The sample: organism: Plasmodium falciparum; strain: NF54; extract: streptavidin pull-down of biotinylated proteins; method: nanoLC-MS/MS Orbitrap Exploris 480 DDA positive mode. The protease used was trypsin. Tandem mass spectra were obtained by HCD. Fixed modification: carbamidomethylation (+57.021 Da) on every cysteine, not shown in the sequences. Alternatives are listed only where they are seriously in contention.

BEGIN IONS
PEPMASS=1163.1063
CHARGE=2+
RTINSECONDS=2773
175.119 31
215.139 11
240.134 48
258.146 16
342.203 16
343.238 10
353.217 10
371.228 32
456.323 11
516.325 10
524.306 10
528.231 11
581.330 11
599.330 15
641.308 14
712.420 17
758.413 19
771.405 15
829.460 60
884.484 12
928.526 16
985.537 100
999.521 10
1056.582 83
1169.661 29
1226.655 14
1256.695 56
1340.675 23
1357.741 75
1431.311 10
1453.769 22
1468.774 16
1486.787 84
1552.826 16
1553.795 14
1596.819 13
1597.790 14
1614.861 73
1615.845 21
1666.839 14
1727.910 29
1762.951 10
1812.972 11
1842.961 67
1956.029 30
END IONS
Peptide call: ELTSDLNVLNNLDLFNYSIK
Chance of being right: 0.90
Modifications: none | Chemical formula: C104H165N25O35 | Share of listed intensity explained: 22% | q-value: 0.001
Assignments: 215.139 a2, 342.203 int(LDL), 528.231 b5-H2O, 641.308 b6-H2O, 771.405 y6, 884.484 y7, 985.537 b9, 999.521 y8, 1226.655 y10, 1340.675 y11, 1453.769 y12, 1552.826 y13, 1762.951 y15-NH3
Likely also present: GTVLLDLQETSLAGVANQLLDR, charge 2, m/z 1163.64; its peaks: 175.119 y1, 258.146 b3, 371.228 b4, 712.420 b7, 758.413 y6, 928.526 y8, 1056.582 y10, 1169.661 y11, 1256.695 y12, 1357.741 y13, 1486.787 y14, 1842.961 y17